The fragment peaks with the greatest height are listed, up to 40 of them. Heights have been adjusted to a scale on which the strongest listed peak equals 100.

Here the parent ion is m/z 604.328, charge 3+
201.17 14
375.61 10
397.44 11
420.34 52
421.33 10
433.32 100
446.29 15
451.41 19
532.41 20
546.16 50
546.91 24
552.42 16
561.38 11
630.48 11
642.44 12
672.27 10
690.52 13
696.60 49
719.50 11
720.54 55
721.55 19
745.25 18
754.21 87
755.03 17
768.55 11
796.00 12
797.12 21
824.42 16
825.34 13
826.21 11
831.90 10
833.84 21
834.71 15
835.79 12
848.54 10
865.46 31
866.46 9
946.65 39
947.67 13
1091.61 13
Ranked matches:
#1 [iTRAQ8plex]-DSSRDPEPATK[iTRAQ8plex]: 99%
Mods: an iTRAQ 8-plex tag on the N-terminus and an iTRAQ 8-plex tag on K11
Chemical formula: C62[13C]14H127N21[15N]2O27
Backbone bonds with an ion: 5 of 10
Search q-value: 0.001
Observed mass: 1809.962 Da
Peak labels: 420.34 is b1, 421.33 is b1 M+1, 433.32 is b5++, 451.41 is y1, 546.16 is b7++, 552.42 is y2, 630.48 is b9++, 696.60 is y10++, 720.54 is y4, 721.55 is y4 M+1, 865.46 is b5, 866.46 is b5 M+1, 946.65 is y6, 947.67 is y6 M+1, 1091.61 is b7

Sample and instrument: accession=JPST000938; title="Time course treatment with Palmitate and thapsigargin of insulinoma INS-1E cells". Species: Rattus rattus. Sample conditions: material: INS-1E insulinoma cells; strain: INS-1E. The sample was digested using trypsin. Instrument = LTQ Orbitrap Velos; fragmentation = CID. Fragment masses are of low resolution, good to about 0.5 m/z.